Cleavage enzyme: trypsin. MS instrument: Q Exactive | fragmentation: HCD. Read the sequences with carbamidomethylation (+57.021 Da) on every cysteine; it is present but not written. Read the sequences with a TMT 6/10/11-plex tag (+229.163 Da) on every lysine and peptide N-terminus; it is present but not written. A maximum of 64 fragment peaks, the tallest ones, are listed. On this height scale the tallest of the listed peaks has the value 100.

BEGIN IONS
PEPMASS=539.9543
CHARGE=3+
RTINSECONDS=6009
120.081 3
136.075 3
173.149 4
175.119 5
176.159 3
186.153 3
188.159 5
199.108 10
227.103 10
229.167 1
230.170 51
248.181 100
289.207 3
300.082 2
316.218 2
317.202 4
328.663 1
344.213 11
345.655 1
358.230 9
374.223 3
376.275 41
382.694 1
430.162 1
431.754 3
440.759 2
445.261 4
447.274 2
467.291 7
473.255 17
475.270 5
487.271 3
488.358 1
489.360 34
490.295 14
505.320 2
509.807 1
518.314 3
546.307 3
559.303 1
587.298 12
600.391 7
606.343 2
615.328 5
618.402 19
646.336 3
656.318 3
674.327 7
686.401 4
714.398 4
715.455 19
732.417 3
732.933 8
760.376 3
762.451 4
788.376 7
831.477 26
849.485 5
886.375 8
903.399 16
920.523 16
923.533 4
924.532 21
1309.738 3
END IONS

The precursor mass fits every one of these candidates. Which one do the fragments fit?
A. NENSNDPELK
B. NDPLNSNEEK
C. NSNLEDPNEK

Answer: A (NENSNDPELK).

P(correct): 99%
What each peak is: 230.17 tag ion; 316.22 a1; 344.21 b1; 358.23 y4^2+; 376.28 y1; 445.26 a2; 473.26 b2; 489.36 y2; 559.30 a3; 587.30 b3; 600.39 y3-18; 618.40 y3; 646.34 a4; 656.32 b4-18; 674.33 b4; 715.46 y4; 760.38 a5; 788.38 b5; 886.38 b6-17; 903.40 b6